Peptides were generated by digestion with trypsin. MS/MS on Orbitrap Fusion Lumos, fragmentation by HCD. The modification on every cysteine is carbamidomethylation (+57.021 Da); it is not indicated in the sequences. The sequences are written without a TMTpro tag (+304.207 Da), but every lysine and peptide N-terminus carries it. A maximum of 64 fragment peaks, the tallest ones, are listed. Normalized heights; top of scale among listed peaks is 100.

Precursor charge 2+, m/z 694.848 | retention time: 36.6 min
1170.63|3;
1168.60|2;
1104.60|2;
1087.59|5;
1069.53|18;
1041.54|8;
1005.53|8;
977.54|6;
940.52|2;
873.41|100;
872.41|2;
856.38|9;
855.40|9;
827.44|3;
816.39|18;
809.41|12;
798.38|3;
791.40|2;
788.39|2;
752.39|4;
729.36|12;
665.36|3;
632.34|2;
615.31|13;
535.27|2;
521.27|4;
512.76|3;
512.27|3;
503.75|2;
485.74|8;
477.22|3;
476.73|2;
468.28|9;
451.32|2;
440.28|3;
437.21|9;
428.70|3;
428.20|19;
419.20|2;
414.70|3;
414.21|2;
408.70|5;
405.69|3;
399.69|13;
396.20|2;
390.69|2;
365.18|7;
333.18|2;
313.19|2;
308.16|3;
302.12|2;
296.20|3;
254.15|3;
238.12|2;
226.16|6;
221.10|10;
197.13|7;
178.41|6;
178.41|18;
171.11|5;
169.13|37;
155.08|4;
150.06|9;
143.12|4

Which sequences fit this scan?
YM(+15.99)NSGPVVAM (high)

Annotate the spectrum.
y1 = 150.06, y2 = 221.10, b1 = 468.28, b2 = 615.31, b3 = 729.36, b4 = 816.39, b5 = 873.41, b7 = 1069.53, b8 = 1168.60, b3-CH4SO = 665.36, b4-CH4SO = 752.39, b4-H2O = 798.38, b5-CH4SO = 809.41, b5-H2O = 855.40, b5-NH3 = 856.38, b7-CH4SO = 1005.53, b8-CH4SO = 1104.60, a1 = 440.28, a4 = 788.39, a7 = 1041.54, int. VA-CO = 143.12, int. GP = 155.08, int. PV-CO = 169.13, int. VA = 171.11, int. PV = 197.13, int. GPV = 254.15, int. PVV = 296.20

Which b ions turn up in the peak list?
b1, b2, b3, b4, b5, b7 and b8.

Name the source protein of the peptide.
Putative nucleoside diphosphate kinase (NME2P1, O60361), residues 52 to 61; number of other genes with the same peptide: 1.